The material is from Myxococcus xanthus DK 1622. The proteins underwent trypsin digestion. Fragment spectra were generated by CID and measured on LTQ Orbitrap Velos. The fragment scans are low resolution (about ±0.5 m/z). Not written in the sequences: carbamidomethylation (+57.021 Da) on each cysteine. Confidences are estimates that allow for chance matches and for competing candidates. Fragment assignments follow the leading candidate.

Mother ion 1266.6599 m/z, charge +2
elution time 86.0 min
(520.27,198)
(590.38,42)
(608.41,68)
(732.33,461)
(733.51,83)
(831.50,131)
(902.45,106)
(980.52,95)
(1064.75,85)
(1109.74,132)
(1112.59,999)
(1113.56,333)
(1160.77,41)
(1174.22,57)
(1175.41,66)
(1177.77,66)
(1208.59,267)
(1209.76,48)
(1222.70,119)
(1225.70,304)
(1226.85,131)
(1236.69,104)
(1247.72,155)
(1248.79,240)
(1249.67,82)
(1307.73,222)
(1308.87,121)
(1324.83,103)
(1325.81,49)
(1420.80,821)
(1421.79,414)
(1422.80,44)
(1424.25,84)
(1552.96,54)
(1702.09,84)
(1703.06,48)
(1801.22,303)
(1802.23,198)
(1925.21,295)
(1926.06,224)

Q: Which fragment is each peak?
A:
- y4, 520.27
- b6-H2O, 590.38
- b6, 608.41
- y6, 732.33
- y6 13C, 733.51
- y7, 831.50
- y8, 902.45
- b9, 980.52
- b10, 1109.74
- y10, 1112.59
- y10 13C, 1113.56
- b11, 1208.59
- b11 13C, 1209.76
- y11, 1225.70
- y11 13C, 1226.85
- b12, 1307.73
- b12 13C, 1308.87
- y12, 1324.83
- y12 13C, 1325.81
- b13, 1420.80
- b13 13C, 1421.79
- y14, 1552.96
- b16, 1702.09
- b16 13C, 1703.06
- b17, 1801.22
- b17 13C, 1802.23
- y17, 1925.21
- y17 13C, 1926.06

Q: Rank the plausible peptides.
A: LAHTGQPFQEVVIPLAVPDTEDR
Reliability: 0.99
Alternative assignments: none in contention